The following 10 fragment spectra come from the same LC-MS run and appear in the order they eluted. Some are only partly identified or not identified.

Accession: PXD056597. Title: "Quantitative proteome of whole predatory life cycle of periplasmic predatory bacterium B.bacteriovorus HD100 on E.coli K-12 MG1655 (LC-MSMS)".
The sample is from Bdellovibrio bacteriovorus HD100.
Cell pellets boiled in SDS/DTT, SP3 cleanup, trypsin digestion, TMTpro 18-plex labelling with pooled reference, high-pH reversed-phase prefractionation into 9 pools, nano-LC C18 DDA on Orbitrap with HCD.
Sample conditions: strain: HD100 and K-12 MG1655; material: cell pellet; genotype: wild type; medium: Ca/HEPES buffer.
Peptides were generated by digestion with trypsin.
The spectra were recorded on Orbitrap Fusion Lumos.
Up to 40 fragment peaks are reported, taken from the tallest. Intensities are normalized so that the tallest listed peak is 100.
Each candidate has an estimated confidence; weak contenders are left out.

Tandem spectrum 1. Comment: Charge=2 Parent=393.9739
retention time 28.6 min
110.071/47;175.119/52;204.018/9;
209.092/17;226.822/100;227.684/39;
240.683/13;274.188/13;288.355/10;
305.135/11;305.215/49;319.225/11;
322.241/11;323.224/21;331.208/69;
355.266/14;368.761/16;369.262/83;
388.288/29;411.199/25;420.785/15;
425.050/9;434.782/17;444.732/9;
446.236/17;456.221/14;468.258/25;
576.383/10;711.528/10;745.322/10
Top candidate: no peptide assigned
Precursor neutral mass: 785.933 Da

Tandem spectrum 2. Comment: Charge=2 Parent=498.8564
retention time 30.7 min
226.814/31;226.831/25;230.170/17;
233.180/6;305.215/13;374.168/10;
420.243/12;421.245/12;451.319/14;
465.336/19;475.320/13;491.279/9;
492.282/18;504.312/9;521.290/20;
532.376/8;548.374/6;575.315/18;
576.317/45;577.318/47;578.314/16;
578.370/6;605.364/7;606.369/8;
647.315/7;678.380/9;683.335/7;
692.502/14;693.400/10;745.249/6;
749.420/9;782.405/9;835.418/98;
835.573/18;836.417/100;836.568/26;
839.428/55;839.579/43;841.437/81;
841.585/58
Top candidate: no peptide assigned
Precursor neutral mass: 995.698 Da

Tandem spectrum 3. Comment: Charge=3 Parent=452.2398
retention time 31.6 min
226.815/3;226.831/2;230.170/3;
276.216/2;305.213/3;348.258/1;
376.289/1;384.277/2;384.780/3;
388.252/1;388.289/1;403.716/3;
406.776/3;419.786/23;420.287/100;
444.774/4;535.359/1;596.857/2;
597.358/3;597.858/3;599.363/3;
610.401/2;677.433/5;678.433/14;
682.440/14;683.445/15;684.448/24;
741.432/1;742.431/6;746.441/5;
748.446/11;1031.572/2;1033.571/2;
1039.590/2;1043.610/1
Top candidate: (+304.21)-EDFREQAR (prob. 40%)
Precursor neutral mass: 1353.698 Da
Identified fragments: 403.716 y6(2+) | 305.213 cleaved tag

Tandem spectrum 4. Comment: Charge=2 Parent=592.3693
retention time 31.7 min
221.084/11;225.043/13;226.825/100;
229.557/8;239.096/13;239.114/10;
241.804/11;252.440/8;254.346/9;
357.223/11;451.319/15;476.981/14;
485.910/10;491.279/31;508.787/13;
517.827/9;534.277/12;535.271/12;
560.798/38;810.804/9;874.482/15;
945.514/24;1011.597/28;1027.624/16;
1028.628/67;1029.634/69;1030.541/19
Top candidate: unassigned
Precursor neutral mass: 1182.724 Da

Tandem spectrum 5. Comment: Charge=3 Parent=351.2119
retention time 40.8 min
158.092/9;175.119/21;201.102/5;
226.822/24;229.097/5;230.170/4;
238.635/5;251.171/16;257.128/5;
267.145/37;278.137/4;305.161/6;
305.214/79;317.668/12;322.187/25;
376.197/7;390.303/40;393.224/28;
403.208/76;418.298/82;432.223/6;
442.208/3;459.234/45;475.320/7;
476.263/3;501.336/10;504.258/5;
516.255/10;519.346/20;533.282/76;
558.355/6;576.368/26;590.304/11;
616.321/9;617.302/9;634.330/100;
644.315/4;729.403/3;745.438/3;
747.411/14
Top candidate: no reliable match
Precursor neutral mass: 1050.614 Da

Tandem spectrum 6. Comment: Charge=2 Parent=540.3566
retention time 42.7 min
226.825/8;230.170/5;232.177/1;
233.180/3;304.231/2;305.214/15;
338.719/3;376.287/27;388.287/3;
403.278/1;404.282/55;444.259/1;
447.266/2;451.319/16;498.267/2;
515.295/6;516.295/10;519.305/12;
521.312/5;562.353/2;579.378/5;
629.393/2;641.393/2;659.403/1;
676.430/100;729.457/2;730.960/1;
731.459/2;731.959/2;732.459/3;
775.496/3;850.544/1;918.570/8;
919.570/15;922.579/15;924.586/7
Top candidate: no reliable match
Precursor neutral mass: 1078.699 Da

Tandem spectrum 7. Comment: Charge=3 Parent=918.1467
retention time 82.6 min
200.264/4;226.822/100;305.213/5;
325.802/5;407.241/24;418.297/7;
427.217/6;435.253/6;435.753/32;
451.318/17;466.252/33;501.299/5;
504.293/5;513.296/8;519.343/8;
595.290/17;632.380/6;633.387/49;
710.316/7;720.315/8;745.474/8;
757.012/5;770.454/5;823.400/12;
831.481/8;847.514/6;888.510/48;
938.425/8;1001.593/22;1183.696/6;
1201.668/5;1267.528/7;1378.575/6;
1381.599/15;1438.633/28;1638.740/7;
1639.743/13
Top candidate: not identified
Precursor neutral mass: 2751.418 Da

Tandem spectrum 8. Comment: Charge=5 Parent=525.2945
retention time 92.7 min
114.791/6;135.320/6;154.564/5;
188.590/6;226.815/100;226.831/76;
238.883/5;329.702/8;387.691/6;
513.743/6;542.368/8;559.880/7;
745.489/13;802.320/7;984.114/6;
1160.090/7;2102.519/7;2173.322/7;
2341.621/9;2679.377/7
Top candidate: no confident match
Precursor neutral mass: 2621.436 Da

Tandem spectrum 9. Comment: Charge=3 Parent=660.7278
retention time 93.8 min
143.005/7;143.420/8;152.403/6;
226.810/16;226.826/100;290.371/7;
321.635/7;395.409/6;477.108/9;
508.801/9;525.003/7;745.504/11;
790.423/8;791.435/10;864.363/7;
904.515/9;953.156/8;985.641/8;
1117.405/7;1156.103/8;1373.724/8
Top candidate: unassigned
Precursor neutral mass: 1979.162 Da

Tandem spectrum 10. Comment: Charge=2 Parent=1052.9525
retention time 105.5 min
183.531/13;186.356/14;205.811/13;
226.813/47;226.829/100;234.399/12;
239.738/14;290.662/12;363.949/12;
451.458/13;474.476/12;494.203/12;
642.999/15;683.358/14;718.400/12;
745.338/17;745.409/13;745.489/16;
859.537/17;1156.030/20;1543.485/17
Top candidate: unidentified
Precursor neutral mass: 2103.890 Da